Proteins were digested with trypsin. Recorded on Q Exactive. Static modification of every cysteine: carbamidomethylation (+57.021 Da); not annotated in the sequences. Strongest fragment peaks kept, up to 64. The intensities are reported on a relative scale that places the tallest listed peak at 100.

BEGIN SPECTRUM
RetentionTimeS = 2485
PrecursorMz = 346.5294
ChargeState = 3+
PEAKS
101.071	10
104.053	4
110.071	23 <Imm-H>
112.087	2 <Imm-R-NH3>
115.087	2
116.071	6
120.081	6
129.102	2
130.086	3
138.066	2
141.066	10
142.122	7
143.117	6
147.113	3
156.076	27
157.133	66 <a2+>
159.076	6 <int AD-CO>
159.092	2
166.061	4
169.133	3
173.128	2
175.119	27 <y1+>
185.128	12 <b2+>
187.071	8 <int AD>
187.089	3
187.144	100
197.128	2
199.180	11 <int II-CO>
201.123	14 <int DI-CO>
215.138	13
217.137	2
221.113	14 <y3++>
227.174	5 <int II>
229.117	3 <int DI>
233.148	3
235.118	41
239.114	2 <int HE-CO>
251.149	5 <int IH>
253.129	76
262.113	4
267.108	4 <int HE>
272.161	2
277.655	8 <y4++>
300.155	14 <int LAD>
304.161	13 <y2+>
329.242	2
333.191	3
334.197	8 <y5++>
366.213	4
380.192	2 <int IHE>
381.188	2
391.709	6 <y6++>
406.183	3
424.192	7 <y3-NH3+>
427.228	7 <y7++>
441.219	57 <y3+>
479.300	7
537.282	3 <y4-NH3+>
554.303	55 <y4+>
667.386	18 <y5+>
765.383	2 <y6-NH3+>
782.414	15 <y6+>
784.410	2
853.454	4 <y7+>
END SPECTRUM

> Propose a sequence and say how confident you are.
ALADIIHER
Confidence in the match: secure

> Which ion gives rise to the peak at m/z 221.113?
Peak at m/z 221.113, assigned y3++: the last 3 residues (HER), charge 2+.

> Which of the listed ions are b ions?
b2.

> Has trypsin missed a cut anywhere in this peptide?
Missed cleavages: none.

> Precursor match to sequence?
By calculation the m/z is 346.5295, which means an error of -0.2 ppm.